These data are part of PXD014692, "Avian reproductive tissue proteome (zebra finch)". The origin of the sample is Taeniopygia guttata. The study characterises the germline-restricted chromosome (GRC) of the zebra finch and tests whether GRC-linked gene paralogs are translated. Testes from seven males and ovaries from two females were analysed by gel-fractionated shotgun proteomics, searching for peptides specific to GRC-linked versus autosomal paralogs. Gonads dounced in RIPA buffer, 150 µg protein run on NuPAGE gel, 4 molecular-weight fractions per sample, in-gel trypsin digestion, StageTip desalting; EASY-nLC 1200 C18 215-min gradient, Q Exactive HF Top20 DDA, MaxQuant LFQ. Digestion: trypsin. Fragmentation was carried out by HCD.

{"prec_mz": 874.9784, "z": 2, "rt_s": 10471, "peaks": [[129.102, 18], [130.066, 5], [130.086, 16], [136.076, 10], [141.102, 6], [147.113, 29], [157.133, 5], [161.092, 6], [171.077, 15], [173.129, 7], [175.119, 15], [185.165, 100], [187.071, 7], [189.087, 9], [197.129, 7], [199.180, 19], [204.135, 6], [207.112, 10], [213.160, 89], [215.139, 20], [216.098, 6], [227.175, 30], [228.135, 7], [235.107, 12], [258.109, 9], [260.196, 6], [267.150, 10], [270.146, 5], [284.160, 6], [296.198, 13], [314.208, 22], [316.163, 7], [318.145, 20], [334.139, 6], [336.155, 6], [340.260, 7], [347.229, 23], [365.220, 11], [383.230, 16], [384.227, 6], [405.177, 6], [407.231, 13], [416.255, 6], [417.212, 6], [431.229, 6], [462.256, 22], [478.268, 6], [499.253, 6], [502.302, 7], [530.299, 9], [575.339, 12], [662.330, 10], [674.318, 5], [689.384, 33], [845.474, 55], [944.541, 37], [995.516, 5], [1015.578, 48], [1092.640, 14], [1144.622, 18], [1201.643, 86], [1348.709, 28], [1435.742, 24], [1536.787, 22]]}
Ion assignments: y1-H2O at 129.102; y1-NH3 at 130.086; y1 at 147.113; internal TS-CO at 161.092; internal TS-H2O at 171.077; a2 at 185.165; internal GE at 187.071; internal TS at 189.087; internal LT-H2O at 197.129; internal SF-CO at 207.112; b2 at 213.160; internal LT at 215.139; internal NL at 228.135; internal SF at 235.107; internal GEA at 258.109; y2 at 260.196; b3-H2O at 296.198; b3 at 314.208; internal TSF-H2O at 318.145; internal FGE at 334.139; internal TSF at 336.155; y3 at 347.229; b4-H2O at 383.230; internal K[Formyl]NL at 384.227; internal FGEA at 405.177; y4 at 462.256; internal K[Formyl]NLD at 499.253; b5-H2O at 530.299; y5 at 575.339; y6 at 689.384; y7 at 845.474; y8 at 944.541; y9 at 1015.578; y10 at 1144.622; y11 at 1201.643; y12 at 1348.709; y13 at 1435.742; y14 at 1536.787
Proposed sequence: VLTSFGEAVK[Formyl]NLDSIK (probable, 90%)
PTMs: formylation on K10
Monoisotopic mass: 1747.9356 Da
Error: +3.8 ppm
Backbone bonds with an ion: 14 of 15
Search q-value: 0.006
Measured neutral mass: 1747.942 Da